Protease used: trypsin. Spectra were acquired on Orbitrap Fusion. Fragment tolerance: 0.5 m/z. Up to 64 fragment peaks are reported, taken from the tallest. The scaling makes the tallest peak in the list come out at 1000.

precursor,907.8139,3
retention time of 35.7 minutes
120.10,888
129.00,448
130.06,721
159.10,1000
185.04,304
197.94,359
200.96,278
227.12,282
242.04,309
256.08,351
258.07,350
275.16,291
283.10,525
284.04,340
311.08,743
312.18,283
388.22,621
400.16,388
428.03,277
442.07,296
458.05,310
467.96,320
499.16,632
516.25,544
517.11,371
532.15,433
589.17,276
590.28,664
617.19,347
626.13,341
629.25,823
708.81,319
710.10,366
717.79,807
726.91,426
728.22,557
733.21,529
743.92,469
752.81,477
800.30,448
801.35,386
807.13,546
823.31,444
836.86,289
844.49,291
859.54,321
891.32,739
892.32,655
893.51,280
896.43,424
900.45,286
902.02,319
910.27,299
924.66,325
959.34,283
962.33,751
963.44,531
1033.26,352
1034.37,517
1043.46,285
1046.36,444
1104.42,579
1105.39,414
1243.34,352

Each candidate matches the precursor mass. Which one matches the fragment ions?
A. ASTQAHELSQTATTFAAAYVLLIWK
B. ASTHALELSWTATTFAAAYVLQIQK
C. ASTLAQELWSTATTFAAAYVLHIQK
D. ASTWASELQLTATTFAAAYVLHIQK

The answer is B, ASTHALELSWTATTFAAAYVLQIQK. b and y ions matched: 4 for A, 18 for B, 4 for C and 6 for D.

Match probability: 99%
Annotated peaks: 120.10 [immonium F], 129.00 [y1-H2O], 159.10 [immonium W], 275.16 [y2], 388.22 [y3], 467.96 [b5], 516.25 [y4], 629.25 [y5], 710.10 [b7], 728.22 [y6], 823.31 [b8], 844.49 [b16(2+)], 891.32 [y7], 902.02 [p-H2O(3+)], 910.27 [b9], 962.33 [y8], 963.44 [y8 M+1], 1033.26 [y9], 1104.42 [y10], 1105.39 [y10 M+1]